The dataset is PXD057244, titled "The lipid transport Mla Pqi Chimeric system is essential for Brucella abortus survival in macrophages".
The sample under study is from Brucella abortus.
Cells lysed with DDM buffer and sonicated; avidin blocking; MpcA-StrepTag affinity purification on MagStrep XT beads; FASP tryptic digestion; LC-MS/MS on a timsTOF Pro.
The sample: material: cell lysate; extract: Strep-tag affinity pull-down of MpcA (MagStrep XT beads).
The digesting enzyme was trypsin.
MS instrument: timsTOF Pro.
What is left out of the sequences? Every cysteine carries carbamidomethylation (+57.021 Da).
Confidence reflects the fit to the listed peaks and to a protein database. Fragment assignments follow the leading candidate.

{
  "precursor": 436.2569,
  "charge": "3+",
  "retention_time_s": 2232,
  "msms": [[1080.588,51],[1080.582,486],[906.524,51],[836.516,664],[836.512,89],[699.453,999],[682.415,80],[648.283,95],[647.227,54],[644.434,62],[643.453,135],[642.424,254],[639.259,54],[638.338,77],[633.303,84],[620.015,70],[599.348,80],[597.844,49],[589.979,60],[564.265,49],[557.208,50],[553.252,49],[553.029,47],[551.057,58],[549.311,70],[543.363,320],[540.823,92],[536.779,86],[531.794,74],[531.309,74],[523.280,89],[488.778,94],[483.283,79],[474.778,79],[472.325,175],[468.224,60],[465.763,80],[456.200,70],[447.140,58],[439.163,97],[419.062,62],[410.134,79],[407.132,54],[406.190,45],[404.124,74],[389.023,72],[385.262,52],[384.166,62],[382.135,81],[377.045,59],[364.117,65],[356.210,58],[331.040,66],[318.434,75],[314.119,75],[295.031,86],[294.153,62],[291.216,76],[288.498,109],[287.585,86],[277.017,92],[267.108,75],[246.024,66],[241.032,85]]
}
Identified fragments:
| m/z | ion |
|---|---|
| 472.33 | y4+ |
| 543.36 | y5+ +A |
| 642.42 | y6+ +V |
| 699.45 | y7+ +G |
| 836.51 | y8+ +H |
| 483.28 | y9++ +E |
| 1080.58 | y10+ +D |
| 531.79 | y10-H2O++ |
| 382.14 | int DEH |
Sequence: LIDEHGVAALLR
Estimated confidence: near certain, 99%
PTMs: none; Calculated mass: 1305.7405 Da; Precursor error: +6.4 ppm; Intensity explained: 36%; Bonds covered: 7 of 11; Protein's organism: Brucella abortus; Measured neutral mass: 1305.749 Da; Stretches of unproven order: A9-R12